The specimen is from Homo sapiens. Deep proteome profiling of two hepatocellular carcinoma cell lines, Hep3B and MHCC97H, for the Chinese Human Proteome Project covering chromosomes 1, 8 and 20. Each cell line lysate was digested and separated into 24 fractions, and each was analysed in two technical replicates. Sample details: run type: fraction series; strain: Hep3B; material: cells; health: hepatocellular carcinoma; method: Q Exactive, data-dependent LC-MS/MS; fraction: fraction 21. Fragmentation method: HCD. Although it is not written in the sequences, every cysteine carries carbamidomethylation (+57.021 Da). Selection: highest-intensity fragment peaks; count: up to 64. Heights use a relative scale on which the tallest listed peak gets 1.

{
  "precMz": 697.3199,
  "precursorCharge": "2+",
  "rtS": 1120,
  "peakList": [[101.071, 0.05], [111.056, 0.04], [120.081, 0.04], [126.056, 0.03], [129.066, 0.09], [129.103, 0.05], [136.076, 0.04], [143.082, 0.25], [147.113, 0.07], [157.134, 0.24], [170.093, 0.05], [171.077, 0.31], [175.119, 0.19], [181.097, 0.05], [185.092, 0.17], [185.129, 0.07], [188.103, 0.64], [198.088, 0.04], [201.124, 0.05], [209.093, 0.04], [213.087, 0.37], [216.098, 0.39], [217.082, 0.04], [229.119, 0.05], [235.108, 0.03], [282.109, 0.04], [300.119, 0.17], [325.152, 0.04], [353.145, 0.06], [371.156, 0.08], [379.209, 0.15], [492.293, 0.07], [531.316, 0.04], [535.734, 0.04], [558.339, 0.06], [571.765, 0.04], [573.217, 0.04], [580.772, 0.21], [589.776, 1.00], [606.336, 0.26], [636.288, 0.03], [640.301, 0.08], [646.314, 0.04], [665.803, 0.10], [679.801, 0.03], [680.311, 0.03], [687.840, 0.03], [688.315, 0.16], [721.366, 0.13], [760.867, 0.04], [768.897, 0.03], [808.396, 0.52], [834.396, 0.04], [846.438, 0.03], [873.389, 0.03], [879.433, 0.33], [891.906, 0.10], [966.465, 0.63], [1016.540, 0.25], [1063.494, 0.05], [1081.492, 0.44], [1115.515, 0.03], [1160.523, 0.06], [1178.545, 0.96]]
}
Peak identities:
y_1	175.119
y_3	379.209
y_4	492.293
y_5	606.336
y_6	721.366
y_7	808.396
y_8	879.433
y_9	966.465
y_10	1081.492
y_11	1178.545
y_11^2+	589.776
y_12^2+	640.301
b_2	216.098
y_11-H2O^2+	580.772
b_2-H2O	198.088
a_2	188.103
precursor-H2O^2+	688.315
internal PD-CO	185.092
internal PD	213.087
internal PDS-H2O	282.109
internal PDS	300.119
internal PDSA	371.156
internal PDSASD	573.217
imm F	120.081
Proposed sequence: NTPDSASDNLGFR - almost certain
Elemental formula: C57H88N18O23
Theoretical neutral mass: 1392.6270 Da
Matched intensity: 72%
Bond coverage: 11 of 12
Source protein: Inactive C-alpha-formylglycine-generating enzyme 2 (SUMF2, Q8NBJ7)
Protein positions: 277-289
Precursor neutral mass: 1392.625 Da
Order taken from the database: G11-F12